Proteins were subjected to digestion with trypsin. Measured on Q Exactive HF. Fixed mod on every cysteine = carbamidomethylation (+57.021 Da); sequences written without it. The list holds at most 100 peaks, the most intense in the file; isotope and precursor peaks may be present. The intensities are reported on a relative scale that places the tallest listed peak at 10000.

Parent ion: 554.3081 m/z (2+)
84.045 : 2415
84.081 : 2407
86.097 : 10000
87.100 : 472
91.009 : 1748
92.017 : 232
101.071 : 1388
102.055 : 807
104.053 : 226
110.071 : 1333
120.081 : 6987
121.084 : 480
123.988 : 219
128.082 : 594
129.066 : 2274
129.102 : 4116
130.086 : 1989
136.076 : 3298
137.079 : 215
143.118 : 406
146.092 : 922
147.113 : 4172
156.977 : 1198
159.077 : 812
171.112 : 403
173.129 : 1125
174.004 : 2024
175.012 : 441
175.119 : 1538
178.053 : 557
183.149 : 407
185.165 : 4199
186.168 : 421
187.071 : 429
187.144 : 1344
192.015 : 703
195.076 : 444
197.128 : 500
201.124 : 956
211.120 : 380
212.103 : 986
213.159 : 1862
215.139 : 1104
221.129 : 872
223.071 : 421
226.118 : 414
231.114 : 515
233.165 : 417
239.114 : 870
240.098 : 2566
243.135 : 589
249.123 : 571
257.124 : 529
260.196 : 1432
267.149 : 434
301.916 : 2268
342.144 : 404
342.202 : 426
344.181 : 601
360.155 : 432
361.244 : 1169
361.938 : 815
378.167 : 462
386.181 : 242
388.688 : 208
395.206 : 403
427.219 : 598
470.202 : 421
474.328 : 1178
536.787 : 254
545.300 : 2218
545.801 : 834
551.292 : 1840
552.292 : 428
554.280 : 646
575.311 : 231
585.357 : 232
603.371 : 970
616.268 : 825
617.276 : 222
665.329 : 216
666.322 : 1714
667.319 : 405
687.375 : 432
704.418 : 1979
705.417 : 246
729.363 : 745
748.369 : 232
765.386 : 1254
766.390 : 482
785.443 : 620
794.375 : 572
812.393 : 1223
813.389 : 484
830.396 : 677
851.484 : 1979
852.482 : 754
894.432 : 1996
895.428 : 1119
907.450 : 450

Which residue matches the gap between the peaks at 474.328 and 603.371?
Gap of 129.043 observed, consistent with residue mass 129.043 for glutamate (E).

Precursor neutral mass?
1106.602 Da, obtained as 2 × (m/z − 1.00728).

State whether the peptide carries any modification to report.
The answer is no.

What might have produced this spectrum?
1) QQFTELTIK (prob. 0.99)

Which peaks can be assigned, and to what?
84.05,Imm-E-H2O
84.08,Imm-K-NH3
86.10,Imm-L/I
87.10,Imm-L/I 13C
101.07,a1
102.06,Imm-E
120.08,Imm-F
121.08,Imm-F 13C
129.10,y1-H2O
130.09,y1-NH3
147.11,y1
239.11,b2-H2O
240.10,b2-NH3
257.12,b2
260.20,y2
344.18,int(TEL)
360.16,int(FTE-H2O)
361.24,y3
378.17,int(FTE)
386.18,b3-H2O
474.33,y4
545.30,precursor-H2O++
545.80,precursor-H2O++ 13C
585.36,y5-H2O
603.37,y5
616.27,b5-H2O
617.28,b5-H2O 13C
704.42,y6
705.42,y6 13C
729.36,b6-H2O
830.40,b7-H2O
851.48,y7
852.48,y7 13C

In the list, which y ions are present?
y1, y2, y3, y4, y5, y6 and y7.

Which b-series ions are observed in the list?
b2.

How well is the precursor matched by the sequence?
Calculated m/z: 554.3059; error: +4.0 ppm.